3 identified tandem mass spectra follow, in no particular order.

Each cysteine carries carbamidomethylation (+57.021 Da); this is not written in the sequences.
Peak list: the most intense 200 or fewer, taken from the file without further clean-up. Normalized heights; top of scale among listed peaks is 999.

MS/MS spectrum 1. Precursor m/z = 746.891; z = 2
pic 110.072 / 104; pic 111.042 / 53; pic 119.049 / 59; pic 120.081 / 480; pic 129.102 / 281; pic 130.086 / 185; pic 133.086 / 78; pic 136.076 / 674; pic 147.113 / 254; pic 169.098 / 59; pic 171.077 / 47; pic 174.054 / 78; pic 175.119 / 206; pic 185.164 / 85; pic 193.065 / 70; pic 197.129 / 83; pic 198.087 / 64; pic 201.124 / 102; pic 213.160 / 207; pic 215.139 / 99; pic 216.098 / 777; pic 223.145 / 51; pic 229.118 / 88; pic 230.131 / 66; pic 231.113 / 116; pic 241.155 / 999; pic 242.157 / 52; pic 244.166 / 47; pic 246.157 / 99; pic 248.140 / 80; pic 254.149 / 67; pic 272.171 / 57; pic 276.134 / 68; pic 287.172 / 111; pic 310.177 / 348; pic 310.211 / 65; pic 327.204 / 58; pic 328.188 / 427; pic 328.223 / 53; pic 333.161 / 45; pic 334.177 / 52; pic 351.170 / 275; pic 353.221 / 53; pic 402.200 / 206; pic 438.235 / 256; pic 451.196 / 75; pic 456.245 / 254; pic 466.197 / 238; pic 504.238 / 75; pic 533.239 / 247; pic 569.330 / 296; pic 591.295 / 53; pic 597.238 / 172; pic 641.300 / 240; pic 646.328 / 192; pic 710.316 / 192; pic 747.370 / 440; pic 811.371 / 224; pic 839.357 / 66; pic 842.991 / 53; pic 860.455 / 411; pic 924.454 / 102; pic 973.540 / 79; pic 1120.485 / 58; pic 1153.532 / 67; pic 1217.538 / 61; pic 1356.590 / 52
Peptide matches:
#1 [Formyl]-IVSQLLTLMDGM[Oxidation]K 90%
Chemical formula: C64H113N15O21S2
Calculated mass: 1491.7677 Da
Explained intensity: 67%
Neutral mass: 1491.767 Da
Order not shown by the fragments: I1-V2, G11-M12
Peak labels:
147.11: y1
351.17: y3
466.20: y4
597.24: y5
710.32: y6
811.37: y7
924.45: y8
241.16: b2
328.19: b3
456.25: b4
569.33: b5
129.10: y1-H2O
130.09: y1-NH3
287.17: y3-CH4SO
333.16: y3-H2O
402.20: y4-CH4SO
533.24: y5-CH4SO
646.33: y6-CH4SO
747.37: y7-CH4SO
860.46: y8-CH4SO
973.54: y9-CH4SO
223.15: b2-H2O
310.18: b3-H2O
438.24: b4-H2O
213.16: a2
197.13: internal LT-H2O
198.09: internal SQ-H2O
215.14: internal LT
216.10: internal SQ
310.21: internal LLT-H2O
328.22: internal LLT
242.16: b2 isotope

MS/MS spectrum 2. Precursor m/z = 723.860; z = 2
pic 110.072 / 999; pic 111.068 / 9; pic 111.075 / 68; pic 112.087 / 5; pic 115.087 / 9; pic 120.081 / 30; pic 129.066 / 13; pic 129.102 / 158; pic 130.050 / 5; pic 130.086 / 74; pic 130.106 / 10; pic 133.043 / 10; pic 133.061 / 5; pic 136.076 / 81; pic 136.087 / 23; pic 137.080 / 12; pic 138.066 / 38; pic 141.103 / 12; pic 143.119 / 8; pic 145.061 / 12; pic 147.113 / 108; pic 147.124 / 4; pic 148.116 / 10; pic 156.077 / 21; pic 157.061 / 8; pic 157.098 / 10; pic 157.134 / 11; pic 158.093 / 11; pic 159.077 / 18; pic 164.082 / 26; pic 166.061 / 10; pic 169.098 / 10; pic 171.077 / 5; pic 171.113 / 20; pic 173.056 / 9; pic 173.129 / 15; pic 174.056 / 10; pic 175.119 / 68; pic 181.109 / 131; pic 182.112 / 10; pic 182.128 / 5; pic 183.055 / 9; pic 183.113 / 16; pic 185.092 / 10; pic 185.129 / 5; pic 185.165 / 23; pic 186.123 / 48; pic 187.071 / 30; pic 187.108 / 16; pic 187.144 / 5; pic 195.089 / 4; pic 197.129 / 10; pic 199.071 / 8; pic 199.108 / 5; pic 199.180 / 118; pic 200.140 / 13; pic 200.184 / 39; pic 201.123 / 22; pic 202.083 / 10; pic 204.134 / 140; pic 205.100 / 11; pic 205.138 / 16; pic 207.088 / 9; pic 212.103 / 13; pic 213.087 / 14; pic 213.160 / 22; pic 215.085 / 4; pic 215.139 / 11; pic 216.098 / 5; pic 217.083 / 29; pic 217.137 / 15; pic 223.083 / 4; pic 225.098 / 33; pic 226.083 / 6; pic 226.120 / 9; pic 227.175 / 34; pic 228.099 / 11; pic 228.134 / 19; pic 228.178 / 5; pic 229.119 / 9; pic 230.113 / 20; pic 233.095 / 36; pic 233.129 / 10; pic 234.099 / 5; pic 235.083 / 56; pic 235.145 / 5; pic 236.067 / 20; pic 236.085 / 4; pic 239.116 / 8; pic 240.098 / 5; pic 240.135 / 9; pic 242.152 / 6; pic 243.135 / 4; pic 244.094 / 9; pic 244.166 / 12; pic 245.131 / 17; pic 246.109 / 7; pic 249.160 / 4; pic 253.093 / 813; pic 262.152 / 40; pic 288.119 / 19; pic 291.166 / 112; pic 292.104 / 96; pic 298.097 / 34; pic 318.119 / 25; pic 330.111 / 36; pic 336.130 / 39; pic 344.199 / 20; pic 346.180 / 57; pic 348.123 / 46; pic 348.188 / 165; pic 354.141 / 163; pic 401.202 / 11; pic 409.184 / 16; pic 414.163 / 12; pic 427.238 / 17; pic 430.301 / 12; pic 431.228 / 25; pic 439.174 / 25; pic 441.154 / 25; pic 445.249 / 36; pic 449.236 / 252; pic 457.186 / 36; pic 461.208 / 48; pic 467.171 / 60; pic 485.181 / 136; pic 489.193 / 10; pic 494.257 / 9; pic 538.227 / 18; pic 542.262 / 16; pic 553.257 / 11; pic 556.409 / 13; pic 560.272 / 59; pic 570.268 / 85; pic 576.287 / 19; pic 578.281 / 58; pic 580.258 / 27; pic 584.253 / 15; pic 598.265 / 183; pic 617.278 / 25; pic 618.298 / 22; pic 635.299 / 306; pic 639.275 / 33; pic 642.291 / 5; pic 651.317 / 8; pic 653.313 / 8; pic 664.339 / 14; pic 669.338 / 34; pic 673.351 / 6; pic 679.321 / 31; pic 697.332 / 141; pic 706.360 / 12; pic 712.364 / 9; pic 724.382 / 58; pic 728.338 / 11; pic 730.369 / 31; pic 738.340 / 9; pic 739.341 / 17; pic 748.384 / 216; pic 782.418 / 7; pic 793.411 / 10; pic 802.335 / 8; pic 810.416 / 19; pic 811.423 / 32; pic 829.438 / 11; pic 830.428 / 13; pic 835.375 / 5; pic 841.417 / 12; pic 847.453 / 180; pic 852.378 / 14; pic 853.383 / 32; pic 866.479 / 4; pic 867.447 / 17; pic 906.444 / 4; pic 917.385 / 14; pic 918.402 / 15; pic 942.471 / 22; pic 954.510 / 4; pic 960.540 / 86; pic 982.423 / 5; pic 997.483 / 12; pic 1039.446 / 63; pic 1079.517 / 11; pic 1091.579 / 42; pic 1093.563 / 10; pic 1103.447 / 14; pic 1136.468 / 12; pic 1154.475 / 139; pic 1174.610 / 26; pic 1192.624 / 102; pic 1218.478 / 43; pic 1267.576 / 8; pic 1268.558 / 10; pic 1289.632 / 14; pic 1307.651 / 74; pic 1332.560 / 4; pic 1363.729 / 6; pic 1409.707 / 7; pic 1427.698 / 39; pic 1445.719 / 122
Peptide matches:
#1 HDTMIVIGETGSGK picked at isotope +2 99%
Chemical formula: C60H101N17O22S
Calculated mass: 1443.7028 Da
Explained intensity: 71%
Protein match: RNA helicase (LOC126911452, A0A9R0DXB5)
Position in protein: 93-106
Neutral mass: 1445.705 Da (M+2 peak)
Order not shown by the fragments: none
Peak labels:
147.11: y1
204.13: y2
291.17: y3
348.19: y4
449.24: y5
578.28: y6
635.30: y7
748.38: y8
847.45: y9
960.54: y10
1091.58: y11
1192.62: y12
1307.65: y13
253.09: b2
354.14: b3
485.18: b4
598.27: b5
697.33: b6
810.42: b7
867.45: b8
129.10: y1-H2O
130.09: y1-NH3
186.12: y2-H2O
187.11: y2-NH3
431.23: y5-H2O
560.27: y6-H2O
730.37: y8-H2O
829.44: y9-H2O
830.43: y9-NH3
1174.61: y12-H2O
1289.63: y13-H2O
235.08: b2-H2O
336.13: b3-H2O
467.17: b4-H2O
580.26: b5-H2O
679.32: b6-H2O
1079.52: b10-H2O
225.10: a2
457.19: a4
570.27: a5
669.34: a6
782.42: a7
143.12: internal IG-CO
145.06: internal GS
159.08: internal TG
171.11: internal IG
185.17: internal IV-CO
187.07: internal GE
199.07: internal DT-H2O
202.08: internal GSG
205.10: internal TM-CO
213.16: internal IV
215.09: internal TM-H2O
217.08: internal DT
217.14: internal MI-CO
228.10: internal TGS-H2O
233.10: internal TM
245.13: internal MI
246.11: internal TGS
288.12: internal GET
330.11: internal DTM-H2O
344.20: internal MIV
346.18: internal TMI
348.12: internal DTM
401.20: internal IGET
445.25: internal TMIV
461.21: internal DTMI
110.07: imm(H)
111.08: imm(H) isotope
130.11: y1-H2O isotope
148.12: y1 isotope
205.14: y2 isotope
234.10: internal TM isotope
236.09: b2-H2O isotope
811.42: b7 isotope

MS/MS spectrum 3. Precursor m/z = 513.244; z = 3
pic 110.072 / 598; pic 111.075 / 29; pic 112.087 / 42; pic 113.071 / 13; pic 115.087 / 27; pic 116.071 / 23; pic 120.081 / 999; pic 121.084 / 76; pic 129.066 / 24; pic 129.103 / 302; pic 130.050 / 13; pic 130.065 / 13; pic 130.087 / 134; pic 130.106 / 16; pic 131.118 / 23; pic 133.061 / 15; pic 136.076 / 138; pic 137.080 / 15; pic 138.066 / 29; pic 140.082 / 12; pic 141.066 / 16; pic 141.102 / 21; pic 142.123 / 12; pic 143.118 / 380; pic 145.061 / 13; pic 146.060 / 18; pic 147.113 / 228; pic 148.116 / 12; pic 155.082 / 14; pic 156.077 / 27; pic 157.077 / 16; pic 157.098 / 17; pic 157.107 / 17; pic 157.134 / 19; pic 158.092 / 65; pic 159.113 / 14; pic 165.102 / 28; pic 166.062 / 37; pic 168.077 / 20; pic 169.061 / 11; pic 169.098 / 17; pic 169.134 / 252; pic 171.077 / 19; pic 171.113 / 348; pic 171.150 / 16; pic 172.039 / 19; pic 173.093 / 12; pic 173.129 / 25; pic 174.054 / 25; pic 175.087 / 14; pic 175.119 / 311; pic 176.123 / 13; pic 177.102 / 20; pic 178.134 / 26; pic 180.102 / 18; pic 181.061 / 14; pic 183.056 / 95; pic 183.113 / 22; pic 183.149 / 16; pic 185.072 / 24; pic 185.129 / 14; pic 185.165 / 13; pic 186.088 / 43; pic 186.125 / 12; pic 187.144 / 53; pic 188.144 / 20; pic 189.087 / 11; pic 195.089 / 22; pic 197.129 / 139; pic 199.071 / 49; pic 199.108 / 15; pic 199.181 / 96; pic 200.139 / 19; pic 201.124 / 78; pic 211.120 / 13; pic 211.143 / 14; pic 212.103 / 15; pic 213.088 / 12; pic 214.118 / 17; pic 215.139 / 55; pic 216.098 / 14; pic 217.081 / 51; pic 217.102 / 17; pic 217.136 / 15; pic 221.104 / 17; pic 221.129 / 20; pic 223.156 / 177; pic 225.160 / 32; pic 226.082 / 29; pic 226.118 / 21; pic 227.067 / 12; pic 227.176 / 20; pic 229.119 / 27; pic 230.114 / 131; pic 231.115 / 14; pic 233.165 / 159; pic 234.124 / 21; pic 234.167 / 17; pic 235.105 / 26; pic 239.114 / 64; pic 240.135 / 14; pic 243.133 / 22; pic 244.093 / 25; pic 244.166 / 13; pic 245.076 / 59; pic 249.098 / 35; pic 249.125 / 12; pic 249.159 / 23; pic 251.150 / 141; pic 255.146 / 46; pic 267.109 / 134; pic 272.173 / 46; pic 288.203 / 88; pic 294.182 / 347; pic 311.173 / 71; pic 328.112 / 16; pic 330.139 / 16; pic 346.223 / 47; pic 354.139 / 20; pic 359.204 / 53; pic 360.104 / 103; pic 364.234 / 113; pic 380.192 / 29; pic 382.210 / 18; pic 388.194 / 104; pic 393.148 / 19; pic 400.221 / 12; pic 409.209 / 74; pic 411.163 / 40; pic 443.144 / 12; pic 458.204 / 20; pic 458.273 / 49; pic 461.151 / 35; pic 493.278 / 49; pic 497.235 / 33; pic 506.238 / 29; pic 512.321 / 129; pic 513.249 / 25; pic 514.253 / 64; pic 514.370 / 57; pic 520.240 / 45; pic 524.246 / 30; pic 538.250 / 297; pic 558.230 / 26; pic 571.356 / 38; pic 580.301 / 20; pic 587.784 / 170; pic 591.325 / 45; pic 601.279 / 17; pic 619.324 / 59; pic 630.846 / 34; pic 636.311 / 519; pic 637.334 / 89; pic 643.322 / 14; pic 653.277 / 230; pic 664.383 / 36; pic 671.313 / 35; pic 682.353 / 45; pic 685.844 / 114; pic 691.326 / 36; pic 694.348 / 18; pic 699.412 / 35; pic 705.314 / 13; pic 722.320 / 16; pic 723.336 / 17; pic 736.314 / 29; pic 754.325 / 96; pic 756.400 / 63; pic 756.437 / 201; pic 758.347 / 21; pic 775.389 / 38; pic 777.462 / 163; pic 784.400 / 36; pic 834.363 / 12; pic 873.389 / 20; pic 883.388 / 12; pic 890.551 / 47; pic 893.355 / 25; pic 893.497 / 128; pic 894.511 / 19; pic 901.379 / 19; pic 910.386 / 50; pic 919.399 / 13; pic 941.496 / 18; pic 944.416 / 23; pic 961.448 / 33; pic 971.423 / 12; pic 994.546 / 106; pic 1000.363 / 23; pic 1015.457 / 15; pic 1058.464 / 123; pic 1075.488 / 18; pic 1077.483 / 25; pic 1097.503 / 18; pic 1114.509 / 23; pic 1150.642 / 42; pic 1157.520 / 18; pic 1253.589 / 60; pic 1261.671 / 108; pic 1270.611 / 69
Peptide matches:
#1 IIHESGFTN[Deamidated]EDFK 99%
Chemical formula: C69H100N16O24
Calculated mass: 1536.7096 Da
Explained intensity: 35%
Neutral mass: 1536.710 Da
Order not shown by the fragments: S5-G6
Peak labels:
147.11: y1
294.18: y2
409.21: y3
538.25: y4
653.28: y5
754.33: y6
227.18: b2
364.23: b3
493.28: b4
637.33: b6
784.40: b7
129.10: y1-H2O
130.09: y1-NH3
520.24: y4-H2O
736.31: y6-H2O
883.39: y7-H2O
346.22: b3-H2O
619.32: b6-H2O
199.18: a2
756.40: a7
354.14: internal HES
360.10: internal N[Deamidated]ED
380.19: internal IHE
411.16: internal HESG
461.15: internal TN[Deamidated]ED
110.07: imm(H)
120.08: imm(F)
111.08: imm(H) isotope
121.08: imm(F) isotope
148.12: y1 isotope

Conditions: The study covers Spodoptera frugiperda and Trichoplusia ni. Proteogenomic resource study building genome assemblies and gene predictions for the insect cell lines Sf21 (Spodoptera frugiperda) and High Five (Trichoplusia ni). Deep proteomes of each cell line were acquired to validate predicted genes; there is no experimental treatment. Proteins were proteolysed with trypsin. These are deconvoluted peaks, so an ion of higher charge, the precursor included, can appear at its 1+ m/z.